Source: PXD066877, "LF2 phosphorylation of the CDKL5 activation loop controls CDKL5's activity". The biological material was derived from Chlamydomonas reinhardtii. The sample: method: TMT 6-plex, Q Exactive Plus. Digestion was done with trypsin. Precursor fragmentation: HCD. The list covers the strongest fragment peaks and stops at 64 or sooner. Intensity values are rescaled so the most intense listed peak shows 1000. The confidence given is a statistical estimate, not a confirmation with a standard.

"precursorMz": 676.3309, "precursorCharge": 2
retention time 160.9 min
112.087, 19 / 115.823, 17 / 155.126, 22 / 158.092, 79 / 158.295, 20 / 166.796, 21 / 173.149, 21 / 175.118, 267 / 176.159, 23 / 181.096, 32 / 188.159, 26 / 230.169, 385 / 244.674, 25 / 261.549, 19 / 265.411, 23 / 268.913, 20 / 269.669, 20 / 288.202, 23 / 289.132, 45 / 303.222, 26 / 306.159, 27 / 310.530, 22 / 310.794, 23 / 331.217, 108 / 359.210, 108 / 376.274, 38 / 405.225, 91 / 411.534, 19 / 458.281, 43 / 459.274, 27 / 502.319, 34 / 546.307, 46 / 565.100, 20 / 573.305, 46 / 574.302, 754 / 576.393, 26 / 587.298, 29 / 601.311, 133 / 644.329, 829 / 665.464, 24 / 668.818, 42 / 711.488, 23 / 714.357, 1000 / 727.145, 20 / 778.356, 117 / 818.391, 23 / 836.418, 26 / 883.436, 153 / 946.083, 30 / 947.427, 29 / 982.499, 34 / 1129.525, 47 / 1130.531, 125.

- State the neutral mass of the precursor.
  1350.647 Da, the result of (m/z minus 1.00728) times 2.

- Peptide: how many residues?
  9 residues long.

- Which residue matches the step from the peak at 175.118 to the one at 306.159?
  Taking the difference yields 131.041, in agreement with methionine (M), residue mass 131.040.

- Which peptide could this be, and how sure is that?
    (+229.16)-TQDPM(+15.99)EVMR [near certain]

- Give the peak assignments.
  112.087 immonium R-NH3, 158.092 y1-NH3, 175.118 y1, 230.169 cleaved tag, 289.132 y2-NH3, 303.222 a1, 306.159 y2, 331.217 b1, 405.225 y3, 459.274 b2, 546.307 a3, 574.302 b3, 644.329 p-CH4SO(2+), 714.357 y6-CH4SO, 778.356 y6, 818.391 b5, 883.436 b6-CH4SO, 947.427 b6, 982.499 b7-CH4SO

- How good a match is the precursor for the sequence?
  The m/z should be 676.3310 in theory, so the error is -0.2 ppm.

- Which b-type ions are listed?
  b1, b2, b3, b5 and b6.

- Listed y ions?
  y1, y2, y3 and y6.